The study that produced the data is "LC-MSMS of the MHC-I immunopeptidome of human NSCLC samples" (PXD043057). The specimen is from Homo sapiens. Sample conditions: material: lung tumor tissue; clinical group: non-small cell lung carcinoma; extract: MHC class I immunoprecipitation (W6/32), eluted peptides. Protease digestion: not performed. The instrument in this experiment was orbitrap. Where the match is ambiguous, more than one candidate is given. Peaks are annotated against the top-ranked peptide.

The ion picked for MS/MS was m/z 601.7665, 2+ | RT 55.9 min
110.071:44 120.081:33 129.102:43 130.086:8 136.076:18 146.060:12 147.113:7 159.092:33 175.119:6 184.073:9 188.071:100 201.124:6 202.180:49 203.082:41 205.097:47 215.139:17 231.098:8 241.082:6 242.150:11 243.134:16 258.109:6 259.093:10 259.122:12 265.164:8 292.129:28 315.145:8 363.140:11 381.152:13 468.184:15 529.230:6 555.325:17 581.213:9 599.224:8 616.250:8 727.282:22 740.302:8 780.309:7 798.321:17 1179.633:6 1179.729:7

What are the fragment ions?
m/z 205.097: y1 +W
m/z 292.129: y2 +S
m/z 381.152: b3 +NEH
m/z 468.184: b4 +S
m/z 599.224: b5 +M
m/z 727.282: b6 +Q
m/z 798.321: b7 +A
m/z 363.140: b3-H2O
m/z 581.213: b5-H2O
m/z 780.309: b7-H2O
m/z 110.071: Imm-H
m/z 159.092: Imm-W

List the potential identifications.
NEHSMQALSW
Probability correct: 99%